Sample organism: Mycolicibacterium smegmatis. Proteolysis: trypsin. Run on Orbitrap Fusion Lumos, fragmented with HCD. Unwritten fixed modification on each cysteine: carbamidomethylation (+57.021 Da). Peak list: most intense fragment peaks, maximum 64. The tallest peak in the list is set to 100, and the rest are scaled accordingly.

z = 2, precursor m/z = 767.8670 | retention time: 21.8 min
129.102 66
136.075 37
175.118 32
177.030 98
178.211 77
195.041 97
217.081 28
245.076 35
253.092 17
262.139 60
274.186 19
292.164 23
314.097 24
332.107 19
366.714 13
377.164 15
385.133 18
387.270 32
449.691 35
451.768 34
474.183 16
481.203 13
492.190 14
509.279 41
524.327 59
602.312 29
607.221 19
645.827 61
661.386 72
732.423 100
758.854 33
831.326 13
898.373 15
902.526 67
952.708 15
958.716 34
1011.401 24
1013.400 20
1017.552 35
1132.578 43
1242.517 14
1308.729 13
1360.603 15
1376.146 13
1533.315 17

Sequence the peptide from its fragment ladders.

Precursor m/z = 767.8670, charge = 2+, neutral mass = 1533.719 Da.

The y series is read from the C-terminus and starts from water plus a proton (19.018):
y1 175.118: +156.100 = R
y2 274.186: +99.068 = V
y3 387.270: +113.084 = L/I
y4 524.327: +137.057 = H
y5 661.386: +137.059 = H
y6 732.423: +71.037 = A
y8 902.526: +170.103 = perhaps A + V, or G + L/I (order unknown)
y9 1017.552: +115.026 = D
y10 1132.578: +115.026 = D
Gap between the last y ion and the whole peptide (MH+): 402.15 = a gap (residues unknown)

For the b series, read from the N-terminus and start from a proton (1.007):
b2 245.076: +244.069 = perhaps D + E, or M(+15.99) + P (order unknown)
b3 332.107: +87.031 = S
b(n) 1011.401: +679.294 = a gap (residues unknown)
b(n) 1360.603: +349.202 = a gap (residues unknown)
Remainder from the last b ion to MH+ minus water: 156.11 = R

b 332.107 plus y 1132.578 differs from the neutral mass plus two protons by 71.05 = A

Sequence with mass gaps: [244.069]SADD[170.103]AHHLVR. Read L as L or I.

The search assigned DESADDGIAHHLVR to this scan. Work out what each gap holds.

- DE: calculated 244.070, observed 244.069
- GI: calculated 170.106, observed 170.103
Its calculated mass is 1533.717 Da, and the precursor gives 1533.719.

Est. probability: 0.99
Labelled peaks: {"y1": 175.118, "a2": 217.081, "b2": 245.076, "y2": 274.186, "b3-H2O": 314.097, "b3": 332.107, "b4-H2O": 385.133, "y3": 387.270, "y8^2+": 451.768, "y9^2+": 509.279, "y4": 524.327, "y11^2+": 602.312, "y12^2+": 645.827, "y5": 661.386, "y6": 732.423, "parent-H2O^2+": 758.854, "y8": 902.526, "b10": 1011.401, "y9": 1017.552, "y10": 1132.578, "b13": 1360.603}